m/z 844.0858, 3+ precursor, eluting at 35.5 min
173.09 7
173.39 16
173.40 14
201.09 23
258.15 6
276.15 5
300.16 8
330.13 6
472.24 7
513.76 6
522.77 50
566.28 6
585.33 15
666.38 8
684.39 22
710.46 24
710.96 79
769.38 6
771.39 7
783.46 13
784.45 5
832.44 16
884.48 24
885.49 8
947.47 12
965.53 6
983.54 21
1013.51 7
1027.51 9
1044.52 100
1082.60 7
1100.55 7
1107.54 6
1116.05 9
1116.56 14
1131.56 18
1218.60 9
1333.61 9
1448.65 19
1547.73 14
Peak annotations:
mz,ion
1044.52,y10
522.77,y10++
884.48,b9
201.09,b2
983.54,b10
1448.65,y14
1131.56,y11
832.44,y8
585.33,y5-H2O
1116.56,y22++ M+1
1547.73,y15
947.47,y9
1027.51,y10-NH3
1218.60,y12
1333.61,y13
1116.05,y22++
300.16,b3
173.09,a2
771.39,b8
472.24,int. PSSTV
1082.60,b11
566.28,y11++
330.13,int. VDD
513.76,y10-H2O++
1107.54,y22-NH3++
965.53,b10-H2O
258.15,y2-H2O
276.15,y2
Candidates:
1. EAVPSSTVLVVDDSSPDGTADLVEK (confidence 99%)
Chemical formula: C107H176N26O44
Error: +0.9 ppm
Residues the ladder does not order: E1-A2, P4-V8, G18-V23, E24-K25

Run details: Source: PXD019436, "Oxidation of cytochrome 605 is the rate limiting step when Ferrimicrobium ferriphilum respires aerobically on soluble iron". Sample source (organism): Ferrimicrobium acidiphilum DSM 19497. Peptides were generated by digestion with trypsin. Note that the data were acquired on Orbitrap Fusion with HCD fragmentation.